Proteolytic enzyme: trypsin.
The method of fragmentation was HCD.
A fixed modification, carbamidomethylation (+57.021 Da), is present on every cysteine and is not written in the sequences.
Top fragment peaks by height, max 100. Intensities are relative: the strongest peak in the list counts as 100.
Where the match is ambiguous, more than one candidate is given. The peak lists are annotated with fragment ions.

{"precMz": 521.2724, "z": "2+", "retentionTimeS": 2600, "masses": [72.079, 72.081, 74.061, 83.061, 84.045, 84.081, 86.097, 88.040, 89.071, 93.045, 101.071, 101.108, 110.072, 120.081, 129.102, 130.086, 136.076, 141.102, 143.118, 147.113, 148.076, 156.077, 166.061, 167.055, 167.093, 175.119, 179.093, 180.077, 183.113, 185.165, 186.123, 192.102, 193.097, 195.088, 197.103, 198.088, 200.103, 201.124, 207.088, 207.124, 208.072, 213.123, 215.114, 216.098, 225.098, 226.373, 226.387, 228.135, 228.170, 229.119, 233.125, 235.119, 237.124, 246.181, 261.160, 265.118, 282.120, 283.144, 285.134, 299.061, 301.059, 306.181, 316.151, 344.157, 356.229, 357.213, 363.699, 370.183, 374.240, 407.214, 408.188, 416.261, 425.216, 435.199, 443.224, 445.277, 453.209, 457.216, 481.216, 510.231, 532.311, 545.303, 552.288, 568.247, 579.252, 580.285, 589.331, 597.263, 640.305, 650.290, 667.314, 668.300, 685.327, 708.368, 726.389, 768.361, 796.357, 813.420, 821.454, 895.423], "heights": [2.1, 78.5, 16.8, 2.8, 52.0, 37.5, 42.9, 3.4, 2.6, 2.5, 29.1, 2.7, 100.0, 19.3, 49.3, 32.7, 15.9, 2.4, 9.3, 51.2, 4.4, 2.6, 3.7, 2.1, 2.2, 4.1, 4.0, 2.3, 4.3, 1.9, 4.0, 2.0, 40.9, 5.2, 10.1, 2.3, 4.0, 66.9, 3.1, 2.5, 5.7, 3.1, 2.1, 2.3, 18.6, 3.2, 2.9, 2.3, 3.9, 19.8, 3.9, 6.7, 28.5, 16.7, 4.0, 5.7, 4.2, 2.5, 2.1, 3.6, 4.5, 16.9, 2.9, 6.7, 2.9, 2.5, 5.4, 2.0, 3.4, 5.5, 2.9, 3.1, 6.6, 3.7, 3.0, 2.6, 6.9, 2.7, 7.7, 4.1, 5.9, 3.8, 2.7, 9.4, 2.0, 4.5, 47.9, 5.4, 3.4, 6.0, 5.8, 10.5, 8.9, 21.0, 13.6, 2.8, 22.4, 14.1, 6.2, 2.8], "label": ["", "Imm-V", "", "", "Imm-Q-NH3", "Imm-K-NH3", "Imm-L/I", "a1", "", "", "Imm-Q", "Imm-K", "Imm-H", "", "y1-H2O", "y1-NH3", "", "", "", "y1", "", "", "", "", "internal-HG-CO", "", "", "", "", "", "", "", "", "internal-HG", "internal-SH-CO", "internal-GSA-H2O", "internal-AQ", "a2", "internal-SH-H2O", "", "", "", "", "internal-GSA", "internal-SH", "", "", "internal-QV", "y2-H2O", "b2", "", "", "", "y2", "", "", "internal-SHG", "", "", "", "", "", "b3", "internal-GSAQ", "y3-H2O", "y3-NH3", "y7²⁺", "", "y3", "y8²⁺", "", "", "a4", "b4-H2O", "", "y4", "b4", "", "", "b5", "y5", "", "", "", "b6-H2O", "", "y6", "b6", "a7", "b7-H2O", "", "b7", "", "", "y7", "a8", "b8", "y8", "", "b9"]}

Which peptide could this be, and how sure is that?
DLSHGSAQVK - 90%